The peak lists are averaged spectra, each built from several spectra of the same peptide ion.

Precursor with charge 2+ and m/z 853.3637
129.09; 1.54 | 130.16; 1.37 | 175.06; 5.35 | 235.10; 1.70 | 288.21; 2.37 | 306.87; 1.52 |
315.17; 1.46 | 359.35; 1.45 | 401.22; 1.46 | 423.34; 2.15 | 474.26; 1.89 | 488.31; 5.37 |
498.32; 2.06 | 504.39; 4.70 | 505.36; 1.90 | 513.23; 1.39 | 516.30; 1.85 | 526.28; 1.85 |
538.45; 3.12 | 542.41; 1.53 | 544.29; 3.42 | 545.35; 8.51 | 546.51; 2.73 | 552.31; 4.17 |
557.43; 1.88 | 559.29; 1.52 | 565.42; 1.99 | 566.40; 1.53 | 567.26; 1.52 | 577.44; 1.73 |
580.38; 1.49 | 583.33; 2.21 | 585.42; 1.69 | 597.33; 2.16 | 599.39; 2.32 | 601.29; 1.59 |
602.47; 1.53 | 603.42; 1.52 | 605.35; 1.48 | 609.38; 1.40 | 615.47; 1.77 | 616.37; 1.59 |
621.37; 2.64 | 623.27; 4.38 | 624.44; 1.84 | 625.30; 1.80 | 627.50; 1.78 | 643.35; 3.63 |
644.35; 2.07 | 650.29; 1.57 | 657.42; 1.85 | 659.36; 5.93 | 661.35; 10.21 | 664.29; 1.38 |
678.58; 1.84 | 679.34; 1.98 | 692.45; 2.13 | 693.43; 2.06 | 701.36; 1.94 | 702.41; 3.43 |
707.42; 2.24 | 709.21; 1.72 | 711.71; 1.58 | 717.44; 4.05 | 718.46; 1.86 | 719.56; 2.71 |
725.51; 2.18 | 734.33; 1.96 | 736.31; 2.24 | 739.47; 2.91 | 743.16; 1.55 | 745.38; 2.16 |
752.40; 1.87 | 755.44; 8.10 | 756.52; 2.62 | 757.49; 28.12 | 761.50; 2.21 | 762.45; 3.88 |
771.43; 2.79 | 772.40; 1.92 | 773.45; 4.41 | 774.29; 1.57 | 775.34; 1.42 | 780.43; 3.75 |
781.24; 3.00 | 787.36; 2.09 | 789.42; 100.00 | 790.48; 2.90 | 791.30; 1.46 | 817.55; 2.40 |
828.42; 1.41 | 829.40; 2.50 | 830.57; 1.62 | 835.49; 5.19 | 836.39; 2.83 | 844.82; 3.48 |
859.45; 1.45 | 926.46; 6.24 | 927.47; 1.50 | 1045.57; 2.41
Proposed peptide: EYNHVHPHDDEEGK (90%)
Modified residues: none | Theoretical neutral mass: 1704.7128 Da | Order not shown by the fragments: E1-Y2, N3-H4, D9-K14
Identified fragments: b4 at 544.29, b5 at 643.35, y6 at 692.45, y12(2+) at 707.42, b6-18 at 762.45, b6 at 780.43, y7 at 829.40, y7 13C at 830.57, y8 at 926.46, y8 13C at 927.47, y9-18 at 1045.57

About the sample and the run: The sample comes from Zea mays. Spectra were acquired by HCD fragmentation. Fragment tolerance: 0.5 m/z.